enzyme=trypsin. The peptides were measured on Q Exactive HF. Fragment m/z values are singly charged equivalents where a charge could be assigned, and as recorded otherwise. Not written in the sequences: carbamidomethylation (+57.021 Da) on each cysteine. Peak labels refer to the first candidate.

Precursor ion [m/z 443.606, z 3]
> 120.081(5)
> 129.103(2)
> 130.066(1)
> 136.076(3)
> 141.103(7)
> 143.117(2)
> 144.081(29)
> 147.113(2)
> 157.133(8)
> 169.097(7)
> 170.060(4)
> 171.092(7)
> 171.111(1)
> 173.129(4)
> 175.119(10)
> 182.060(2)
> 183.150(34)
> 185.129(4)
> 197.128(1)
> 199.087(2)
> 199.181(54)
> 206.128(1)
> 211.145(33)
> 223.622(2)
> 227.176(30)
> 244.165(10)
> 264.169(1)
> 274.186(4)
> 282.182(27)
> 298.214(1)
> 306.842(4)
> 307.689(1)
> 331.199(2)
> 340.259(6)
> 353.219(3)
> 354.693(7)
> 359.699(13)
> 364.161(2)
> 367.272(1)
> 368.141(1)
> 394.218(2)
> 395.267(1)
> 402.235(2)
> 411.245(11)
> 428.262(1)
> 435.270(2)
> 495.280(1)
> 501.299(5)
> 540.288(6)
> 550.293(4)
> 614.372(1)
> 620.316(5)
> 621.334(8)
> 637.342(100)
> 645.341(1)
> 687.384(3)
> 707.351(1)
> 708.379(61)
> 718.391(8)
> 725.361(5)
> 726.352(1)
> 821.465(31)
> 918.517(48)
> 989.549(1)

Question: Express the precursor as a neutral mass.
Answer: 1327.796 Da. Working: subtract the proton mass 1.00728 from the m/z, then multiply by 3.

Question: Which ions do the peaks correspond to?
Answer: 175.119 y1 +R, 274.186 y2 +V, 411.245 y3 +H, 206.128 y3^2, 540.288 y4 +E, 637.342 y5 +P, 708.379 y6 +A, 354.693 y6^2, 821.465 y7 +L, 918.517 y8 +P, 989.549 y9 +A, 495.280 y9^2, 227.176 b2 +LL, 340.259 b3 +L, 394.218 y3-17, 620.316 y5-17, 402.235 y7-18^2, 199.181 a2, 141.103 AP-28 internal, 157.133 LA-28 internal, 169.097 AP internal, 183.150 PL-28 internal, 185.129 LA internal, 211.145 PL internal, 282.182 LAP internal, 298.214 LLA internal, 353.219 APLA internal, 364.161 PEH internal, 395.267 LLAP internal

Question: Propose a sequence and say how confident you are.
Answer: LLLAPLAPEHVR, probability 99%

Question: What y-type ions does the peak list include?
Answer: y1, y2, y3, y4, y5, y6, y7, y8 and y9.

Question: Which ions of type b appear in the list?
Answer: b2 and b3.

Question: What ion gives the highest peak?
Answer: m/z 637.342 represents y5, namely the last 5 residues (PEHVR), charge 1+.